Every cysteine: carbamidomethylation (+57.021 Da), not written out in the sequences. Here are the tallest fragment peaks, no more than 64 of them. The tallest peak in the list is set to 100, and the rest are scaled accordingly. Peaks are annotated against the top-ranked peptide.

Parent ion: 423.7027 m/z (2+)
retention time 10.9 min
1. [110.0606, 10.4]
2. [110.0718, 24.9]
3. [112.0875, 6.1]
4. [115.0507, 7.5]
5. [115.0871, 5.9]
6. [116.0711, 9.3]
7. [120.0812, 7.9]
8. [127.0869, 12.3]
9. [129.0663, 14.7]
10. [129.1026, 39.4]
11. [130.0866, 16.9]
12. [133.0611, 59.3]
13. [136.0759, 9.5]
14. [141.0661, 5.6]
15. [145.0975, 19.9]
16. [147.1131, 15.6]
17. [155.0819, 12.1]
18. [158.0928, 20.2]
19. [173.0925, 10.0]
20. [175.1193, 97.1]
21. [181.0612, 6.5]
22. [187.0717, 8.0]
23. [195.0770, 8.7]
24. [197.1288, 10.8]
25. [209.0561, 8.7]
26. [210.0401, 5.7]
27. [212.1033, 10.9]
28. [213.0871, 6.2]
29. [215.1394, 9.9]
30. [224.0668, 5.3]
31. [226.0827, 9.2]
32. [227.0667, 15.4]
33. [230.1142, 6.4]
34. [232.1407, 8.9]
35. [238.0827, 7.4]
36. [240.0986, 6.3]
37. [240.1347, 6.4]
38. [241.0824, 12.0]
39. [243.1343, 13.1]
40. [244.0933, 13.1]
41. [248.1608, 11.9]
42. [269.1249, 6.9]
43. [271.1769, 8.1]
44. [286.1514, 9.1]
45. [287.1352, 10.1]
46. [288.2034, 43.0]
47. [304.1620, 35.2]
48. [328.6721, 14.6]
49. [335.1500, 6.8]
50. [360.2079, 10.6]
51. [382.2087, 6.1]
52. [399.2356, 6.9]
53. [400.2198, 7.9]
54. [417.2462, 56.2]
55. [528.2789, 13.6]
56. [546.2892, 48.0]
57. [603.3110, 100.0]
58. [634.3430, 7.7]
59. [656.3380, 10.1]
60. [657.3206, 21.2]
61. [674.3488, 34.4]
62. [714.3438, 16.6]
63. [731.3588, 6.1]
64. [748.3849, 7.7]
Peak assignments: Imm-R-NH3 112.09; y1-NH3 158.09; y1 175.12; int(GE) 187.07; int(EL-CO) 215.14; b2-H2O 226.08; b2-NH3 227.07; int(EL) 243.13; b2 244.09; y2-H2O 286.15; y2-NH3 287.14; y2 304.16; y3-H2O 399.24; y3-NH3 400.22; y3 417.25; y4-H2O 528.28; y4 546.29; y5 603.31; y6-NH3 714.34
Peptide candidates:
  DQGELER	0.98
Modifications: none
Precursor error: +3.5 ppm
Share of listed intensity explained: 46%
Bond coverage: 5 of 6
From protein: Myosin-9 (Myh9, Q8VDD5)
Species: Mus musculus
Order not fixed by the main ion series: D1-Q2

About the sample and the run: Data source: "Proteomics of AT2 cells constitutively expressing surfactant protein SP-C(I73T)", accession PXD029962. Sample species: Mus musculus. Sample details: strain: C57BL/6J; material: isolated lung alveolar type 2 cells; genotype: wild type (WT/CreERT). Protease used: trypsin. Recorded with HCD fragmentation (instrument: Q Exactive HF).